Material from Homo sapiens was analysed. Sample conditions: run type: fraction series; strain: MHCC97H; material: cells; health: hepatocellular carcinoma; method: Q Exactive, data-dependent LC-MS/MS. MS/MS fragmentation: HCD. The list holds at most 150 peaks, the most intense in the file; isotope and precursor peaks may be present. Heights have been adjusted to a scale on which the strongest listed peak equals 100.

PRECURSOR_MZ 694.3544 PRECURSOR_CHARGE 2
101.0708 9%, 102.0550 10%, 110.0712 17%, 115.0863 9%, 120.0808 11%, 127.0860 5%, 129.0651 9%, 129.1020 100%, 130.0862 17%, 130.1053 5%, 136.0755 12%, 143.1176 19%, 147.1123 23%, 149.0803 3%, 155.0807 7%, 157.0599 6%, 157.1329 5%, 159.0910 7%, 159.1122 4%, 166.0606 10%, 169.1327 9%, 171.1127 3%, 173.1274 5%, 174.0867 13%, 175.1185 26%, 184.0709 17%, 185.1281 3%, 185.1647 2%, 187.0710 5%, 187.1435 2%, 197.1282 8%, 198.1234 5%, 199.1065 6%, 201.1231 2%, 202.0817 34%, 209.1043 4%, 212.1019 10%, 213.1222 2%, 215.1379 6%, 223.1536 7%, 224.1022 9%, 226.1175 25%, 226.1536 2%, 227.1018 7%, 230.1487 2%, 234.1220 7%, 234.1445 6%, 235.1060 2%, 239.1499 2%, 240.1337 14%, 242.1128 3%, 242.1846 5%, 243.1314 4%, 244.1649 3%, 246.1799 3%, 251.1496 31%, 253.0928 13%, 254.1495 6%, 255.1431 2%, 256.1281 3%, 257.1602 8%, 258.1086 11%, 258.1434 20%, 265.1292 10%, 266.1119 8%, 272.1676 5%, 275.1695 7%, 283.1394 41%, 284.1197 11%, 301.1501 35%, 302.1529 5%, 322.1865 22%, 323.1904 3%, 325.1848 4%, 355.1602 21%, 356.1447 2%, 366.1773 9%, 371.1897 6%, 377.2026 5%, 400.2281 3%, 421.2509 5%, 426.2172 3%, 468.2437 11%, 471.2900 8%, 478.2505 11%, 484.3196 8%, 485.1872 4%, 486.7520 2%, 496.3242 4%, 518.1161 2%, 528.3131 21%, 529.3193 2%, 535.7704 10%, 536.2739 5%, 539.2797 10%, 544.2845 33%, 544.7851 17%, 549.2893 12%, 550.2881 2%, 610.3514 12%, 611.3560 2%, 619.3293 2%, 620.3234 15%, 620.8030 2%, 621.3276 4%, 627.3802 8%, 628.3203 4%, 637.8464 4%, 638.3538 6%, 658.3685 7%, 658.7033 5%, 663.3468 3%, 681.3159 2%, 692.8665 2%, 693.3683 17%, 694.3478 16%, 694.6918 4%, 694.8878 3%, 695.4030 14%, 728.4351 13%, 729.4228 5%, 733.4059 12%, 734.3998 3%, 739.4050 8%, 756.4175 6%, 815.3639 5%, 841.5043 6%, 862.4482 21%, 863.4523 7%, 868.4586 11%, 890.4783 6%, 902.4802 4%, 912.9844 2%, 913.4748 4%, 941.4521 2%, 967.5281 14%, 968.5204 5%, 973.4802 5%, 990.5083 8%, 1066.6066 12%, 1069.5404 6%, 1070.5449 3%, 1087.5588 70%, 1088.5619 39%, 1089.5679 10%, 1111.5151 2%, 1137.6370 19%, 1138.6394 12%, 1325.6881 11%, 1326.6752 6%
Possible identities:
#1 NSVPQELAATTEK, very high
PTMs: none | Elemental formula: C58H98N16O23 | Monoisotopic mass: 1386.6991 Da | Protein's organism: Homo sapiens | Neutral mass: 1386.694 Da | Residues whose order the peaks leave open: N1-S2, T11-E12
Marked peaks: 147.1123 = y1, 377.2026 = y3, 478.2505 = y4, 549.2893 = y5, 620.3234 = y6, 733.4059 = y7, 862.4482 = y8, 990.5083 = y9, 1087.5588 = y10, 544.2845 = y10^2, 202.0817 = b2, 301.1501 = b3, 129.1020 = y1-18, 130.0862 = y1-17, 258.1434 = y2-18, 973.4802 = y9-17, 486.7520 = y9-18^2, 1069.5404 = y10-18, 535.7704 = y10-17^2, 184.0709 = b2-18, 283.1394 = b3-18, 284.1197 = b3-17, 174.0867 = a2, 325.1848 = int(VPQ), 355.1602 = int(PQE), 371.1897 = int(QEL), 468.2437 = int(PQEL), 539.2797 = int(PQELA), 101.0708 = imm Q, 102.0550 = imm E, 130.1053 = y1-18 iso1, 302.1529 = b3 iso1, 536.2739 = y10-17^2 iso1, 544.7851 = y10^2 iso1, 550.2881 = y5 iso1, 621.3276 = y6 iso1, 863.4523 = y8 iso1, 1070.5449 = y10-18 iso1, 1088.5619 = y10 iso1, 1089.5679 = y10 iso2
Another precursor seems to contribute: KEAGELKPEEEITVGPVQK, charge 3, m/z 694.37; its peaks: 275.1695 = y2, 471.2900 = y4, 528.3131 = y5, 627.3802 = y6, 1325.6881 = y12